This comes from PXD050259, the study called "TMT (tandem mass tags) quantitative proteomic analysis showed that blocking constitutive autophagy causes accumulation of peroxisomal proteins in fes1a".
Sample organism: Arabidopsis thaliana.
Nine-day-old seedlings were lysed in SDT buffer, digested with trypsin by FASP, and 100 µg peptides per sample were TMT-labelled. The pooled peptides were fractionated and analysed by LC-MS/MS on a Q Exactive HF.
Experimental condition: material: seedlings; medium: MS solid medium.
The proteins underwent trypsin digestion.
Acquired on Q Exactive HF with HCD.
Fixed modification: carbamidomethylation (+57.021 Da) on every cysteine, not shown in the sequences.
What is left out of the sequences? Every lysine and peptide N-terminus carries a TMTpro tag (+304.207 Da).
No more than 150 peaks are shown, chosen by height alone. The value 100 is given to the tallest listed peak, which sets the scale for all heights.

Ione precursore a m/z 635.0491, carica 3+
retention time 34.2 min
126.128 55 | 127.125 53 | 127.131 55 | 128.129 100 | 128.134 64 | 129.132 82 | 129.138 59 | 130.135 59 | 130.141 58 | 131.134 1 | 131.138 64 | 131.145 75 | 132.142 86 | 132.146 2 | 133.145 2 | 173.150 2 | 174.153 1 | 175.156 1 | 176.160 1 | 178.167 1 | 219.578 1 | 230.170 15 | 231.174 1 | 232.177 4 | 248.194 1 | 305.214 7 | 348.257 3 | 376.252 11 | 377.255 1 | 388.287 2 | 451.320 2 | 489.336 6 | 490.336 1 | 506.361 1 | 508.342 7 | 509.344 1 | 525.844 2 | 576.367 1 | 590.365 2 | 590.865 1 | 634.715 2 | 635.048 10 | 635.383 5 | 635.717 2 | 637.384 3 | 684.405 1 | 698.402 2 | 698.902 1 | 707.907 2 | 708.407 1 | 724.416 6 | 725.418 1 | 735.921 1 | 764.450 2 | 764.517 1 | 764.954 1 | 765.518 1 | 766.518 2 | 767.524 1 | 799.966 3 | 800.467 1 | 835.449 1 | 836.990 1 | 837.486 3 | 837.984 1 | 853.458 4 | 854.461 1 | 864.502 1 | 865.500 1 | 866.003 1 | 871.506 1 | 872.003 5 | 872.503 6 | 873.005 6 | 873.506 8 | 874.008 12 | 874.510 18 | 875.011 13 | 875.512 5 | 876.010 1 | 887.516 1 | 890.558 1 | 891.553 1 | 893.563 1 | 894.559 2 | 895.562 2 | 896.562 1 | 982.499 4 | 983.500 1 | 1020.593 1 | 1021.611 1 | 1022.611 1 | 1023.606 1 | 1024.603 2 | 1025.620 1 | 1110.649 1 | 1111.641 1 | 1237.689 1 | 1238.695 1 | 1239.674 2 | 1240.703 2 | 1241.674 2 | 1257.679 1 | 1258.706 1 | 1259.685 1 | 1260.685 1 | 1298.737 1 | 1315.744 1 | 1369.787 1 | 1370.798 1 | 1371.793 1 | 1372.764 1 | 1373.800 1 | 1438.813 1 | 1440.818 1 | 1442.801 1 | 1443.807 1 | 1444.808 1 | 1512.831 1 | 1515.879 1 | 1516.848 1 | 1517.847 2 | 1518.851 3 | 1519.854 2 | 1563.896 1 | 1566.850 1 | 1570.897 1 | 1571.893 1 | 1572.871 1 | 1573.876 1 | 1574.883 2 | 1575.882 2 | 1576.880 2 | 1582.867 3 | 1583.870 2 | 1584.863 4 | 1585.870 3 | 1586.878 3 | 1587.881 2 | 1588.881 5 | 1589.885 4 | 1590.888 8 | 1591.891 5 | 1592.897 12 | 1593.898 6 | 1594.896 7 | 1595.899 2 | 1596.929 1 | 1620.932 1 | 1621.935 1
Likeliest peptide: AIKEESEGK (secure, 99%)
Modifications: only the fixed ones
Chemical formula: C65[13C]21H146N14[15N]6O26
Calculated monoisotopic mass: 1902.1244 Da
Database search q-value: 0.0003
Neutral mass: 1902.125 Da
Identified fragments: reporter ion (126.128), reporter ion (127.125), reporter ion (127.131), reporter ion (128.129), reporter ion (128.134), reporter ion (129.132), reporter ion (129.138), reporter ion (130.135), reporter ion (130.141), reporter ion (131.134), reporter ion (131.138), reporter ion (131.145), reporter ion (132.142), reporter ion (132.146), reporter ion (133.145), intact tag (305.214), a1+ (348.257), b1+ (376.252), b1+ isotope (377.255), y1+ (451.320), b2+ (489.336), b2+ isotope (490.336), y2+ (508.342), y2+ isotope (509.344), b4++ (525.844), b5++ (590.365), b5++ isotope (590.865), precursor+++ (635.048), precursor+++ isotope (635.383), precursor+++ 2nd isotope (635.717), y3+ (637.384), b7++ (698.402), b7++ isotope (698.902), y7++ (707.907), y7++ isotope (708.407), y4+ (724.416), y4+ isotope (725.418), y8++ (764.450), y8++ isotope (764.954), y5-H2O+ (835.449), y5+ (853.458), y5+ isotope (854.461), y6+ (982.499), y6+ isotope (983.500)